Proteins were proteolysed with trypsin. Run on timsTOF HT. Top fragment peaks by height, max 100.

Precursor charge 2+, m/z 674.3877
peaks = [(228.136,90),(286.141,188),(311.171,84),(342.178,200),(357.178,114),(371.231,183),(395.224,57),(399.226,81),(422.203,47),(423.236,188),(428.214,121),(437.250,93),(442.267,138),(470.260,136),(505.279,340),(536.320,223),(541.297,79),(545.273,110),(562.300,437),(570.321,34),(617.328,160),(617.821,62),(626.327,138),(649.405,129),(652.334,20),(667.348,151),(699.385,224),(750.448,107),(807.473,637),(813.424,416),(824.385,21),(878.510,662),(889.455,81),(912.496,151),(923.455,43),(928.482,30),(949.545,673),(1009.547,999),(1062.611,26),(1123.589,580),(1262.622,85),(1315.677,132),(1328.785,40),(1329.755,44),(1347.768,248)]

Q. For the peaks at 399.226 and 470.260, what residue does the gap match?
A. A residue mass of 71.037, that of alanine (A), matches the observed gap of 71.034.

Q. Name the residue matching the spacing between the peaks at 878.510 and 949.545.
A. A difference of 71.035 is observed; it matches alanine (A), residue mass 71.037.

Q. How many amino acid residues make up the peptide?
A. Number of residues: 13.

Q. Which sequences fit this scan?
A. {"LGDIAAGTLVVYR": "99%"}

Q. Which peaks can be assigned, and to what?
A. {"b3": 286.141, "int GDIA": 357.178, "a4": 371.231, "b4": 399.226, "y3": 437.250, "a5": 442.267, "b5": 470.260, "y4": 536.320, "b6": 541.297, "y5": 649.405, "y6": 750.448, "y7": 807.473, "y8": 878.510, "y9": 949.545, "precursor": 1347.768}

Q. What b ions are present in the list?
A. b3, b4, b5 and b6.